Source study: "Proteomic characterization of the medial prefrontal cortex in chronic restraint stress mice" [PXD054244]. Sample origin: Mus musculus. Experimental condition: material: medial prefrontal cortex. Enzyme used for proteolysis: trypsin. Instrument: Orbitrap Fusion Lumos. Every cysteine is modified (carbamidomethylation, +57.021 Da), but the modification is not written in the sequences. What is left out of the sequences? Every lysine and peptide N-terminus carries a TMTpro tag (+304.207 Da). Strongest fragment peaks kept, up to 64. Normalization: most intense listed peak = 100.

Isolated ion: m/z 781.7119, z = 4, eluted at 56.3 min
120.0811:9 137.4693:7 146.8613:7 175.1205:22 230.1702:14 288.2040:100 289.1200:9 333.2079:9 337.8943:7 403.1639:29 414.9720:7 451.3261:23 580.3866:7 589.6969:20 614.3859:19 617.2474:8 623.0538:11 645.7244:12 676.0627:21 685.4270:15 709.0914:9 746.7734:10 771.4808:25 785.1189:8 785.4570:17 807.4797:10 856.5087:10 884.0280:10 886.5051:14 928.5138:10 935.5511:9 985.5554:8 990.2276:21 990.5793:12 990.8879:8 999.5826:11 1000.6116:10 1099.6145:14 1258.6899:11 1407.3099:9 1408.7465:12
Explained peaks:
* 288.2040 = y2
* 771.4808 = y7
* 175.1205 = y1
* 676.0627 = b10(3+)
* 589.6969 = b8(3+)
* 785.4570 = b13(3+) M+1
* 886.5051 = y8
* 1258.6899 = y11
* 999.5826 = y9
* 746.7734 = b12(3+)
* 884.0280 = b8(2+)
* 709.0914 = b11(3+)
* 785.1189 = b13(3+)
Potential peptides:
* KGPGKQEEVCVIDALLADIR, 0.90
Modified residues: only the fixed ones; Elemental formula: C119[13C]21H238N30[15N]6O40S; Mass error: +7.7 ppm; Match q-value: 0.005; Protein: Inverted formin-2 (Inf2, Q0GNC1); Position in protein: 995-1014; Taxon: Mus musculus; Precursor neutral mass: 3122.818 Da